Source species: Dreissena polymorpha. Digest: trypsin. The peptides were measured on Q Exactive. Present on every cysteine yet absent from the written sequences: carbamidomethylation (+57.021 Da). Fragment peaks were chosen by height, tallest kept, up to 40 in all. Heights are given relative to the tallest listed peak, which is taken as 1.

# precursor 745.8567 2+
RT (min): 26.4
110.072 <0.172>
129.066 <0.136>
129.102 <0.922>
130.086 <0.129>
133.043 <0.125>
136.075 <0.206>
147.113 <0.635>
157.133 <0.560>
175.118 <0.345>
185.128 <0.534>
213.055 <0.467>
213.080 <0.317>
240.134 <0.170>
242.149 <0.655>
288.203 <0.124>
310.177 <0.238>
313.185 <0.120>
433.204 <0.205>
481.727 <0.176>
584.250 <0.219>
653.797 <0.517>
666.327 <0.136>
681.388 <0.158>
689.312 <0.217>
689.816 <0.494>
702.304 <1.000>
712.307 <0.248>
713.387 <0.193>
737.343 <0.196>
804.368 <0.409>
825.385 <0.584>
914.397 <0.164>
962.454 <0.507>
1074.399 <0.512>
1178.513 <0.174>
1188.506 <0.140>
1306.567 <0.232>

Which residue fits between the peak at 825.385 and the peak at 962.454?
The gap amounts to 137.069; the matching residue is histidine (H) at residue mass 137.059.

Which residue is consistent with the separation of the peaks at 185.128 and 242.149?
The separation is 57.021, consistent with glycine (G) at residue mass 57.021.

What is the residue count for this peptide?
The peptide is 13 residues long.

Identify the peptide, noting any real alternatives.
IAGASEHLQNCYK
ID confidence: firm, 99%
Runners-up: n/a

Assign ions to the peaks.
129.102 (y1-H2O), 242.149 (b3), 147.113 (y1), 825.385 (y6), 157.133 (a2), 185.128 (b2), 653.797 (y11++), 962.454 (y7), 712.307 (y5), 310.177 (y2), 1306.567 (y11), 584.250 (y4), 689.312 (y12++), 136.075 (immonium Y), 737.343 (parent-NH3++), 481.727 (y7++), 1178.513 (y9), 110.072 (immonium H), 129.066 (int(AG)), 666.327 (b7), 130.086 (y1-NH3), 133.043 (immonium C(cam)), 313.185 (b4)

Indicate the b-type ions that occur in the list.
b2, b3, b4 and b7.